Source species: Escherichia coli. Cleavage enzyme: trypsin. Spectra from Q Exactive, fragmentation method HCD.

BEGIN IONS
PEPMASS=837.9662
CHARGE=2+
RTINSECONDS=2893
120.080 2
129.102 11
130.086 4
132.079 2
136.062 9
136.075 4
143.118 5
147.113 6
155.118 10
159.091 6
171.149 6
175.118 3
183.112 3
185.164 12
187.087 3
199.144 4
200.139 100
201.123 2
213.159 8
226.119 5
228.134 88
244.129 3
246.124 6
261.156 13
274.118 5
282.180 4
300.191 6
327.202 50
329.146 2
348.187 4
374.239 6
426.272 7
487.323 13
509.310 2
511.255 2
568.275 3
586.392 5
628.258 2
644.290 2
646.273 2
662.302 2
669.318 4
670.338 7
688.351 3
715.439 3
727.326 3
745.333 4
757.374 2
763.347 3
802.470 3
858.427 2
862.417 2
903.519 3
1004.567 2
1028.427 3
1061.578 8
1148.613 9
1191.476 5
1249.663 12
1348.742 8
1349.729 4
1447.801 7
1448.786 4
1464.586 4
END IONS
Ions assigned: 147.113 is y1 +K, 261.156 is y2 +N, 374.239 is y3 +L, 487.323 is y4 +L, 586.392 is y5 +V, 715.439 is y6 +E, 802.470 is y7 +S, 903.519 is y8 +T, 1004.567 is y9 +T, 1061.578 is y10 +G, 1148.613 is y11 +S, 1249.663 is y12 +T, 1348.742 is y13 +V, 1447.801 is y14 +V, 228.134 is b2 +(cam)-AV, 327.202 is b3 +V, 426.272 is b4 +V, 129.102 is y1-18, 130.086 is y1-17, 244.129 is y2-17, 509.310 is b5-18, 200.139 is a2, 171.149 is int VV-28, 183.112 is int VT-18, 185.164 is int VL-28, 199.144 is int VV, 201.123 is int VT, 213.159 is int VL, 282.180 is int VVT-18, 300.191 is int VVT
Rank 1: (cam)-AVVVTSGTTSEVLLNK
Match probability: 0.75
Runners-up: anything else - 0.25